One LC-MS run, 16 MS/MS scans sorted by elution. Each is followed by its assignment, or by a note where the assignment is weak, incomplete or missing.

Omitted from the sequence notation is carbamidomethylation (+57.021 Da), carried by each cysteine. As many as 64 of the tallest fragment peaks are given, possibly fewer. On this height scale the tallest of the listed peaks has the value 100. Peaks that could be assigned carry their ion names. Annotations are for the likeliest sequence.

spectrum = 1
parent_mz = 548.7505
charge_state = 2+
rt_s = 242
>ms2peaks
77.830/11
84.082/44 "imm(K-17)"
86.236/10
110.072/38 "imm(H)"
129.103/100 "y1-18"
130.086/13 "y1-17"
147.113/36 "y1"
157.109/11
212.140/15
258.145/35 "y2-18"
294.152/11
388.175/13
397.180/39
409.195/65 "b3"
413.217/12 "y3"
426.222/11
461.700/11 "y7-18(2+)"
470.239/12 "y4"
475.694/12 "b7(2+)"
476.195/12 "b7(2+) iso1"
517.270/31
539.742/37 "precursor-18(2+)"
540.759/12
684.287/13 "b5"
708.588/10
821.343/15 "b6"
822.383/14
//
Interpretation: RHDW[Dioxidation]GHEK
Assignment confidence: fairly high

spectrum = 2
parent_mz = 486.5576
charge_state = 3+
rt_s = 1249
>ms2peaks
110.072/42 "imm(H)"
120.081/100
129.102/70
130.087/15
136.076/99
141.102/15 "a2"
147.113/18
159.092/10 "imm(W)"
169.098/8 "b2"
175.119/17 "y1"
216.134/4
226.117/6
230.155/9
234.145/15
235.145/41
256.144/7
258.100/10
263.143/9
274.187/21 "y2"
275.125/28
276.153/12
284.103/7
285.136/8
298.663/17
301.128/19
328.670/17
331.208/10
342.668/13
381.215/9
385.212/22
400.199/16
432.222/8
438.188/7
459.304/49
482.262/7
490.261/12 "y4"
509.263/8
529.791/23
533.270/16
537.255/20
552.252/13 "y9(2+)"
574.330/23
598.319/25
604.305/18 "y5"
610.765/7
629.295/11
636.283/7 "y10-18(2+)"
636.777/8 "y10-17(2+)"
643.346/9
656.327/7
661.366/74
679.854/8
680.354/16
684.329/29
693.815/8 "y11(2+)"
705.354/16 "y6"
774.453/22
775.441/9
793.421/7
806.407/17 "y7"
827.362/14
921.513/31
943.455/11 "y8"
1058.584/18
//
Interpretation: APWCHTTNSQ[Deamidated]VR
Assignment confidence: fairly high

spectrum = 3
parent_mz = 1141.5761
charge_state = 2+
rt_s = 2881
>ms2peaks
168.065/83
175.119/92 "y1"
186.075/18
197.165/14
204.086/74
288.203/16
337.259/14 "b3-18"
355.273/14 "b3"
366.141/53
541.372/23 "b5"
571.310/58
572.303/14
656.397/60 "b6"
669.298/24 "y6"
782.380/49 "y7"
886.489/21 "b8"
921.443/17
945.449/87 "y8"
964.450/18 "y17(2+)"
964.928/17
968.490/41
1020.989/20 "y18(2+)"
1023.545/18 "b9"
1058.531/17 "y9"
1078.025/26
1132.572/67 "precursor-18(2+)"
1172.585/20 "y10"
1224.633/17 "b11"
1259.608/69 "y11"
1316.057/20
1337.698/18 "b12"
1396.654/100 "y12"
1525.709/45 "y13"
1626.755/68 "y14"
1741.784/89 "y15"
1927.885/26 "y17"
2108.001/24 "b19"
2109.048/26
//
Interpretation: KLISVDTEHSNIYLQN[Ammonia-loss]GPDR
Assignment confidence: low
Other contenders: KLISVDTEHSNIYLQ[Ammonia-loss]NGPDR, very low
The peaks do not settle the modification site.

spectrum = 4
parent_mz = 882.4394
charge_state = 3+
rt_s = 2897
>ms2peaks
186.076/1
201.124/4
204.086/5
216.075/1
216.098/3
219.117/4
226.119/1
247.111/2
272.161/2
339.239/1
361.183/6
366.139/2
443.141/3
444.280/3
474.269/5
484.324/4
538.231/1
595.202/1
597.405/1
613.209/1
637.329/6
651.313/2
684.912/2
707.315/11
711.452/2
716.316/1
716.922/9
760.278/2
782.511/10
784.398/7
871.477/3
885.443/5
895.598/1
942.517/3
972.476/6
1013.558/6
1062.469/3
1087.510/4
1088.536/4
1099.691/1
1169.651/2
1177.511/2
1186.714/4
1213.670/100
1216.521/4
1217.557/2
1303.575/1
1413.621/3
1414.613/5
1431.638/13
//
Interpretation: no confident match

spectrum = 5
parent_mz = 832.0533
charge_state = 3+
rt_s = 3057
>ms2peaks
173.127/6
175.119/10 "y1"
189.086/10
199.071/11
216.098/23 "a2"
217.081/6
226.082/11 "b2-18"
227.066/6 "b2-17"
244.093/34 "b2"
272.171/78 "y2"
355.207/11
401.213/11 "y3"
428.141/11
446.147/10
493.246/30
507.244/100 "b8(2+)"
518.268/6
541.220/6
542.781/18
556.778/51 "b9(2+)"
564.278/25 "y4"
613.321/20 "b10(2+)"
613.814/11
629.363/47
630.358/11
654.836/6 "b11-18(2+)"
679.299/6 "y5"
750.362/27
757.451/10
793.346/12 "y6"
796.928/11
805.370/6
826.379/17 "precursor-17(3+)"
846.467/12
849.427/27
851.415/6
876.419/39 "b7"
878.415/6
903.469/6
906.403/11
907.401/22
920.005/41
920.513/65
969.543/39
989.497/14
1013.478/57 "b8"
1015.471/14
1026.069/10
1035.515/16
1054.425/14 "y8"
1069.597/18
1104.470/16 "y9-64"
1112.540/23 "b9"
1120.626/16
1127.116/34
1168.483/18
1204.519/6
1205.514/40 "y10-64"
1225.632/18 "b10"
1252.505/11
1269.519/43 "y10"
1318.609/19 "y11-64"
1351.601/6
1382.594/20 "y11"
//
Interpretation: DQTIRFDHVITNM[Oxidation]NNN[Deamidated]YEPR
Assignment confidence: fairly high
Other contenders: DQTIRFDHVITNM[Oxidation]NN[Deamidated]NYEPR, very low
The peaks do not settle the modification site.

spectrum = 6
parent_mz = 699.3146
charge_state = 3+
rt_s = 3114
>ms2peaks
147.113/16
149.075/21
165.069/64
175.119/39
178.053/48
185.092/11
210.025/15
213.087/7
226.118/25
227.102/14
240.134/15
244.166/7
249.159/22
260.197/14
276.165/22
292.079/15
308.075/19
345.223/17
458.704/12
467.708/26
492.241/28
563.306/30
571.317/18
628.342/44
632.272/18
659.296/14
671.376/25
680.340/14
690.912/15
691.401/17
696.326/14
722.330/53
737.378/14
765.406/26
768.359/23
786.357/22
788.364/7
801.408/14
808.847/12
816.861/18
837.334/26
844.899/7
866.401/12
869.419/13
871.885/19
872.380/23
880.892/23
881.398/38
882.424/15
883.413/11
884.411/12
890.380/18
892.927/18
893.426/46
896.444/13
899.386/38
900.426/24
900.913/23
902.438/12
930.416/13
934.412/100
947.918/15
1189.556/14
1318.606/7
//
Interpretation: no peptide assigned

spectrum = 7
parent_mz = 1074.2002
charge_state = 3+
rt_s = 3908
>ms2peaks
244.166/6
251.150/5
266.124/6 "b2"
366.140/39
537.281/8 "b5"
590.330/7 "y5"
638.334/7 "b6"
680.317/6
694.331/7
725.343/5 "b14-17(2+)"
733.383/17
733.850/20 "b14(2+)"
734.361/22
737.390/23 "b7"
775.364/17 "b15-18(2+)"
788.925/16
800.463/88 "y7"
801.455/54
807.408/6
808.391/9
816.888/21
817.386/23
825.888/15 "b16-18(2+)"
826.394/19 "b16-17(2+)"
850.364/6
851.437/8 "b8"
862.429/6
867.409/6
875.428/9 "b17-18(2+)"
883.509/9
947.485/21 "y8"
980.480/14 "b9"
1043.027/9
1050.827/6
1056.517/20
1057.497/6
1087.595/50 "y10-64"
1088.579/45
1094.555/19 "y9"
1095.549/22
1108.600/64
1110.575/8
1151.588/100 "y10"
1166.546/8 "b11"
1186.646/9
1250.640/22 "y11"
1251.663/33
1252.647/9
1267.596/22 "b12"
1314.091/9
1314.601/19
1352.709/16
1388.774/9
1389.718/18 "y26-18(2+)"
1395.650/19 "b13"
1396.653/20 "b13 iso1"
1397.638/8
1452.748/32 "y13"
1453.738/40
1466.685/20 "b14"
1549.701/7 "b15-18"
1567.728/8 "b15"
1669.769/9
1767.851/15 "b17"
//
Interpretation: HQGTITVNEEGTQATTVTTVGFM[Oxidation]PLSTQVR at M+1
Assignment confidence: medium

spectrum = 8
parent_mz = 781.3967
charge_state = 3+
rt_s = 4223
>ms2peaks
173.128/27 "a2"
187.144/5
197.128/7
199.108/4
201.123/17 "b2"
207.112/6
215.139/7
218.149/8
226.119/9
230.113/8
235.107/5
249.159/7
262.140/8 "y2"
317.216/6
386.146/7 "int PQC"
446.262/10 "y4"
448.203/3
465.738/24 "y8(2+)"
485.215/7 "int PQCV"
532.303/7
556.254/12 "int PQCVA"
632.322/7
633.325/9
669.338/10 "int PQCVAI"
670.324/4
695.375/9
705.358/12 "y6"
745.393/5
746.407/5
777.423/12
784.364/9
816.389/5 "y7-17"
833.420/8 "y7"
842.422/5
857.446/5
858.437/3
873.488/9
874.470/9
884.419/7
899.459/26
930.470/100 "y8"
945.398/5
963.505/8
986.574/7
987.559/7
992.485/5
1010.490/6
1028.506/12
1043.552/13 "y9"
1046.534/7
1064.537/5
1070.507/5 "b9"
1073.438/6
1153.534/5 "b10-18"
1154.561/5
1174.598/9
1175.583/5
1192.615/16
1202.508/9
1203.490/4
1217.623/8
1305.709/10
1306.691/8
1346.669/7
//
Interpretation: SITCIHGVW[Oxidation]TQLPQCVAIDK
Assignment confidence: very low
Other contenders: SITCIH[Oxidation]GVWTQLPQCVAIDK, very low
The peaks do not settle the modification site.

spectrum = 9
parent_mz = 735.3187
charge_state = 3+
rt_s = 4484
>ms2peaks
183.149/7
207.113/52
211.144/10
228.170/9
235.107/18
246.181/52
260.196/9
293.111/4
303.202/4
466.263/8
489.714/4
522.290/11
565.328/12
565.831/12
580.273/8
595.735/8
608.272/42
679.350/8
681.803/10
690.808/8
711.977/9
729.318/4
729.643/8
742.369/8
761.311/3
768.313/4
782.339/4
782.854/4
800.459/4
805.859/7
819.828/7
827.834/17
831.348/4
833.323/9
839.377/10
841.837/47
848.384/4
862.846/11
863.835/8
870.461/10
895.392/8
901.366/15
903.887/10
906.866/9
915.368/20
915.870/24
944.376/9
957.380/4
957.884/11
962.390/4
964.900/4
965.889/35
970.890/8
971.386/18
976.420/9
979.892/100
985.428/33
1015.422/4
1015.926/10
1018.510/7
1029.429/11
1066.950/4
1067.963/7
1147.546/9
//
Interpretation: no peptide assigned

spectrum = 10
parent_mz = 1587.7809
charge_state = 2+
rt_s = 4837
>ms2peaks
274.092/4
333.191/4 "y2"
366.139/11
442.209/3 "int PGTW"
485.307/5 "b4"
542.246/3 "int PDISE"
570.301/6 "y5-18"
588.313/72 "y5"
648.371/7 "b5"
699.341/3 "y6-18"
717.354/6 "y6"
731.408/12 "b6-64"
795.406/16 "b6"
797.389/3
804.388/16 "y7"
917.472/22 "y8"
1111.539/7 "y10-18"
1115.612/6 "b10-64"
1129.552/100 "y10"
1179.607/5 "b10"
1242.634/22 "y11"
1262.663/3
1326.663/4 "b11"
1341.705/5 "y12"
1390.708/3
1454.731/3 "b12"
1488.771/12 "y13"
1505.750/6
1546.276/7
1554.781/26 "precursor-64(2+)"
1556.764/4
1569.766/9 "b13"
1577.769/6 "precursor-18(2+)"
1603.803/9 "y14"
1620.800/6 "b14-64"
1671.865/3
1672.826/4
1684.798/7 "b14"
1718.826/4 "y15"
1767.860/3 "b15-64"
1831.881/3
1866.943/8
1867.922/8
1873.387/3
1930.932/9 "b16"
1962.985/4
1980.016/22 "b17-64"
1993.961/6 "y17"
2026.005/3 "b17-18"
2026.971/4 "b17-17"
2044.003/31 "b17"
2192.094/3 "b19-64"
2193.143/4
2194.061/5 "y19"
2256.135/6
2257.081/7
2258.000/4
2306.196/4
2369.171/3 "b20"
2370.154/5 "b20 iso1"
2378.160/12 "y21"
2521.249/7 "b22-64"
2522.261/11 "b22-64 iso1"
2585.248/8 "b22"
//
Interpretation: KKEVYM[Oxidation]PSSIFQDDFVIPDISEPGTWK at M+2
Assignment confidence: high

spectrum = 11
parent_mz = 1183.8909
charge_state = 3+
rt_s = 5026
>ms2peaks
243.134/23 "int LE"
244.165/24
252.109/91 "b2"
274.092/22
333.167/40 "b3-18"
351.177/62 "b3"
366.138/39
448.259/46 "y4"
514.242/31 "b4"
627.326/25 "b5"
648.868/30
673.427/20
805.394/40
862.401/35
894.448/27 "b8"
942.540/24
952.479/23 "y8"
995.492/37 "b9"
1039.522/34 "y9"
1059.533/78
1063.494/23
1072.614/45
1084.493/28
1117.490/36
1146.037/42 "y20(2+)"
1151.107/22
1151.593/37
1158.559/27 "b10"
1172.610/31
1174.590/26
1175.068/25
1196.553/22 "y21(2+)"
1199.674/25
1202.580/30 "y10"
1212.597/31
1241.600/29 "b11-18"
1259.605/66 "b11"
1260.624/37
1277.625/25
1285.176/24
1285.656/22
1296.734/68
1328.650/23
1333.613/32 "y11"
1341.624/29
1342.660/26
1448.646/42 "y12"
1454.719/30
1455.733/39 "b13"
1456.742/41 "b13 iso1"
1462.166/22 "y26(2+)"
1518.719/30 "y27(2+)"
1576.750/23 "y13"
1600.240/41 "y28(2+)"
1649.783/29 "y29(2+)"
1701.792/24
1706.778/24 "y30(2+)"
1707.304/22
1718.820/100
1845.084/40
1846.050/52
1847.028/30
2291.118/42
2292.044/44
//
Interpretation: HNVYIN[Ammonia-loss]GITYTPVSSTNEKDMYSFLEDMGLK
Assignment confidence: medium

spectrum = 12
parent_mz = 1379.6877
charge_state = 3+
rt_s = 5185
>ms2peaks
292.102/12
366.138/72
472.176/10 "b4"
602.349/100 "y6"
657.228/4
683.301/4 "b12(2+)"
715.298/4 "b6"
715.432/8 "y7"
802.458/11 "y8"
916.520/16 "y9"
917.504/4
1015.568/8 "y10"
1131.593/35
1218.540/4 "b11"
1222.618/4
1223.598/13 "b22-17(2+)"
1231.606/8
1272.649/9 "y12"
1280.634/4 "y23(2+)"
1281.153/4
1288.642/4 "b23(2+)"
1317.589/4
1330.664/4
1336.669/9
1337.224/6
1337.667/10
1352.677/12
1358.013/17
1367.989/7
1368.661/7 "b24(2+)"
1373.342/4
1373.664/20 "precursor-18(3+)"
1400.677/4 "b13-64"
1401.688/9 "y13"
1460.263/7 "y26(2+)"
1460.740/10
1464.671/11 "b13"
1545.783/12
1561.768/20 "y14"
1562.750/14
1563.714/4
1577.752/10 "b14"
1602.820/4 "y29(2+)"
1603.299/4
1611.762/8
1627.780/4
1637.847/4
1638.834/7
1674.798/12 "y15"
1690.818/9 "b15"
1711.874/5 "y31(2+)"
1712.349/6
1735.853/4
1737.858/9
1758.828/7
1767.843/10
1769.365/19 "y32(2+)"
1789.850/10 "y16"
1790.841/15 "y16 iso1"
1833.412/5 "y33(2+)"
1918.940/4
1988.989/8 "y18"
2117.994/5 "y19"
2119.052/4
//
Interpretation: NNNEKDM[Oxidation]ALTAFVLISLQ[Deamidated]EAKDICEEQVNSLPGSITK
Assignment confidence: low
Other contenders: NNNEKDM[Oxidation]ALTAFVLISLQEAKDICEEQVNSLPGSITK at M+1, low; NNNEKDM[Oxidation]ALTAFVLISLQEAKDICEEQ[Deamidated]VNSLPGSITK, very low

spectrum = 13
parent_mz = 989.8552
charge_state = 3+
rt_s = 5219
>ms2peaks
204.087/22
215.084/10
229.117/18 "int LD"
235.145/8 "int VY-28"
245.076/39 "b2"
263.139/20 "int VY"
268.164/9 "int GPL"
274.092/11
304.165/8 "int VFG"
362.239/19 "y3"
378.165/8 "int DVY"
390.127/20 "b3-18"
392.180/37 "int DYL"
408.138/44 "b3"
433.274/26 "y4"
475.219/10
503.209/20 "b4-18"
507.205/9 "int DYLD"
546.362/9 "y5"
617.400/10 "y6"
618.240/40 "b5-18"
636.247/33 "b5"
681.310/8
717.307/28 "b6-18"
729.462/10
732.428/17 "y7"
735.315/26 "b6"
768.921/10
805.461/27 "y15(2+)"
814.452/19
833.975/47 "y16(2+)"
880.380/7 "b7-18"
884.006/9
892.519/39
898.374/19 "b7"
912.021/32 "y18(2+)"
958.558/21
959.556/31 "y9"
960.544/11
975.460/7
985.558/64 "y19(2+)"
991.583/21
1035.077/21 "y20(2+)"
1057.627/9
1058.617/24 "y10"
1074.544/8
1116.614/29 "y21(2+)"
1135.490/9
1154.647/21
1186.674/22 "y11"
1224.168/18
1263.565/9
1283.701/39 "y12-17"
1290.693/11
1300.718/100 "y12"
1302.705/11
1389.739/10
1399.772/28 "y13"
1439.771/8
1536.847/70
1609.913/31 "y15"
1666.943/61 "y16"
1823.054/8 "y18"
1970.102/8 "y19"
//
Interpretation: EDYLDVYVFGVGPLVNQVNIN[Deamidated]ALASKK at M+1
Assignment confidence: fairly high

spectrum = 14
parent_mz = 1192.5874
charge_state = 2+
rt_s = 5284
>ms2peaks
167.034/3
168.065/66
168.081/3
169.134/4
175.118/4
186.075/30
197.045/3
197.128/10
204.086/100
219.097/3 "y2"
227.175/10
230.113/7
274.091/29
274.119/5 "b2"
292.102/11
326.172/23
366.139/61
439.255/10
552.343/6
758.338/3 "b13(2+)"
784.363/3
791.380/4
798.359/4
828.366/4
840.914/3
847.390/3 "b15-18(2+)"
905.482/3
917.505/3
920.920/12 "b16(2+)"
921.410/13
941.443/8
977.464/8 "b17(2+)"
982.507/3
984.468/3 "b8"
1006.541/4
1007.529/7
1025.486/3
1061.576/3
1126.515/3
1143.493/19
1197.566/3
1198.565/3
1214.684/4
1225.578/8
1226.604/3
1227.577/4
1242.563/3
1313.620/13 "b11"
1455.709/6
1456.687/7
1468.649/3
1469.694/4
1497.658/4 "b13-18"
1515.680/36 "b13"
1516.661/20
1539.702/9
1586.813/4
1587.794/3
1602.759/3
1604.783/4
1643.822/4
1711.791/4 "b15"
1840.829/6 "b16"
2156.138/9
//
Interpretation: SWVPHTFESELSDPVELLVAE
Assignment confidence: fairly high

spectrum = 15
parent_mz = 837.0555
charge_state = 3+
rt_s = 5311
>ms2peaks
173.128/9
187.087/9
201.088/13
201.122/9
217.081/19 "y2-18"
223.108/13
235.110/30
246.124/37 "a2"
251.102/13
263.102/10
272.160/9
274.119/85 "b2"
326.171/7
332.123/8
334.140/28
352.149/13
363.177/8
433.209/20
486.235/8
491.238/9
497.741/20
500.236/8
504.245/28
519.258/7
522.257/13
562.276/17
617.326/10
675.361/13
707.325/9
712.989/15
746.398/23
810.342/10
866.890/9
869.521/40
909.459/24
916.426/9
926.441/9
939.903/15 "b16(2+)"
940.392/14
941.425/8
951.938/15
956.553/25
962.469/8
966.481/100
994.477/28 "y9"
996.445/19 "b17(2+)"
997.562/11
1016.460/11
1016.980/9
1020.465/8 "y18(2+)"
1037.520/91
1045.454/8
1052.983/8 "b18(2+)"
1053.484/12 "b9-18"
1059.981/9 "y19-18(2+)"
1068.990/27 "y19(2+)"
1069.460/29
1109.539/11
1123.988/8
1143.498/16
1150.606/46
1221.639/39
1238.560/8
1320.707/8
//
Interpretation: SWVPHTFESELSDPVELLVAES with a potassium ion in place of a proton (+37.956 Da); the site is not settled
Assignment confidence: low

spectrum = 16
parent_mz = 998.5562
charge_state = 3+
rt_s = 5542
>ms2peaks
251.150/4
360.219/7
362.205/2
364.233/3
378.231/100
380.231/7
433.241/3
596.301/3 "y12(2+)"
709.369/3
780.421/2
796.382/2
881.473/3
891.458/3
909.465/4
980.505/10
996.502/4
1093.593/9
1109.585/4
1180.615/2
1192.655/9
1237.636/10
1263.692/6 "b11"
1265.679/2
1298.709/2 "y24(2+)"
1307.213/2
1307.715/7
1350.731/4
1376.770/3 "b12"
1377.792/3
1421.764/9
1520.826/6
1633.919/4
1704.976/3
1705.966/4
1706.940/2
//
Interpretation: GLLLCMYLVSLLILQAM[Oxidation]PALGSATGRSK at M+1
Assignment confidence: very low

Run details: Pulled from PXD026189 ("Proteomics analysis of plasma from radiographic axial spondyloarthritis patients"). Sample source (organism): Homo sapiens. Recorded for this sample: material: depleted plasma; time: baseline; treatment: none (pre-treatment); clinical group: axial spondyloarthritis, responder. Proteins were digested with trypsin. MS instrument: Q Exactive HF.